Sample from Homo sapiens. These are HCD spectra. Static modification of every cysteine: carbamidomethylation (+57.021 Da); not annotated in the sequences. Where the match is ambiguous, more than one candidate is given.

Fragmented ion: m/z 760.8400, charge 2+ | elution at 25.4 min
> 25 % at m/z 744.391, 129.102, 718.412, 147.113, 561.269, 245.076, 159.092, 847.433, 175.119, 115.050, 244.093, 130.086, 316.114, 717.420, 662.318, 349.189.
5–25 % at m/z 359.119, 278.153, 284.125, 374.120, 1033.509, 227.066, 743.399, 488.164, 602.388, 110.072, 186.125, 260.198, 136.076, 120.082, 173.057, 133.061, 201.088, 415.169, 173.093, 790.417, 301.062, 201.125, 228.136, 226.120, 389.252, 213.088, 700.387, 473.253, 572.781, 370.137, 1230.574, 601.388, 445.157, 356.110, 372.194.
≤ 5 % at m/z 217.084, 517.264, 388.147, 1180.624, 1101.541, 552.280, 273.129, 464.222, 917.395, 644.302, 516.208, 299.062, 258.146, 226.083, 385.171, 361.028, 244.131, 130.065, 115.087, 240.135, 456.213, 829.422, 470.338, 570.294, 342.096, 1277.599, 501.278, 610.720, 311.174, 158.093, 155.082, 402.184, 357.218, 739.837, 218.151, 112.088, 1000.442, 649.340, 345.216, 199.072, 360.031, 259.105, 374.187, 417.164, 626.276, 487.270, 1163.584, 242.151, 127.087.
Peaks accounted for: 115.050 b1; 129.102 y1-H2O; 130.086 y1-NH3; 147.113 y1; 159.092 imm. W; 226.083 b2-H2O; 244.093 b2; 278.153 y2; 284.125 internal PDA; 349.189 y3; 356.110 internal EDE-H2O; 359.119 b3; 374.120 internal EDE; 385.171 internal TPDA; 464.222 y4; 473.253 internal WGKT; 488.164 b4; 517.264 y9^2; 561.269 y5; 572.781 y10-H2O^2; 644.302 y6-H2O; 662.318 y6; 790.417 y7; 829.422 y8-H2O; 847.433 y8; 1033.509 y9; 1277.599 y11
Peptide matches:
1) (carb)-AEDEWGKTPDAMK (0.99)
PTMs: carbamylation on the N-terminus
Monoisotopic mass: 1519.6613 Da
From protein: Ferritin light chain (FTL, P02792)
Residues: 86-98
Organism: Homo sapiens